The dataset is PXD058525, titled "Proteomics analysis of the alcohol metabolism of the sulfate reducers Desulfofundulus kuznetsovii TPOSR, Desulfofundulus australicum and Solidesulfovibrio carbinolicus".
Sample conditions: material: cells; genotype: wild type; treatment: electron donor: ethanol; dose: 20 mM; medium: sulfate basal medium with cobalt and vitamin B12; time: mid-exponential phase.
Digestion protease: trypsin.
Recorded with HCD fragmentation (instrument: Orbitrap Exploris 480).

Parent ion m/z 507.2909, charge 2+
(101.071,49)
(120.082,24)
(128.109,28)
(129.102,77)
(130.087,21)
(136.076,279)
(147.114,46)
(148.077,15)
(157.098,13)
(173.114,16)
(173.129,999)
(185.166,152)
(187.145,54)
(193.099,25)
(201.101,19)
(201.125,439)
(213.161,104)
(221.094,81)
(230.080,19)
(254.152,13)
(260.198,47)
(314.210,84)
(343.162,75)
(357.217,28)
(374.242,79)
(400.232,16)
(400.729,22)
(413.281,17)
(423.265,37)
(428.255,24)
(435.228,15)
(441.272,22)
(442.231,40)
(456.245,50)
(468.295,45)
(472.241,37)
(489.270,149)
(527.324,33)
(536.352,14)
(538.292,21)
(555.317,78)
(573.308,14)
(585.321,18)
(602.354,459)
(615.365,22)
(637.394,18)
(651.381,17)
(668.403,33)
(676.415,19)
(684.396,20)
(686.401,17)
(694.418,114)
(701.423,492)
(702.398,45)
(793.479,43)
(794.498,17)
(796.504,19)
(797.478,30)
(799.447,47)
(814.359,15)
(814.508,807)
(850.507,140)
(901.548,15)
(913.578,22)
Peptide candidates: {"YGVGTLYLK": "confident, 99%"}
Chemical formula: C49H76N10O13; Precursor mass error: +7.8 ppm; Explained intensity: 17%; Bonds covered: 8 of 8; From protein: DUF1134 domain-containing protein (C3Y92_00190, A0A4P6HHC2); Position in protein: 221-229; Stretches of unproven order: none
Ions assigned: {"147.114": "y1", "260.198": "y2", "423.265": "y3", "536.352": "y4", "637.394": "y5", "694.418": "y6", "793.479": "y7", "850.507": "y8", "221.094": "b2", "129.102": "y1-H2O", "130.087": "y1-NH3", "676.415": "y6-H2O", "573.308": "b6-H2O", "193.099": "a2", "136.076": "immonium Y"}
Likely interfering peptide: TVIVLDNLK, 2+, precursor 507.82. Ions: b2 201.125, b3 314.210, y3 374.242, b4 413.281, y4 489.270, y5 602.354, y6 701.423, y7 814.508, y8 913.578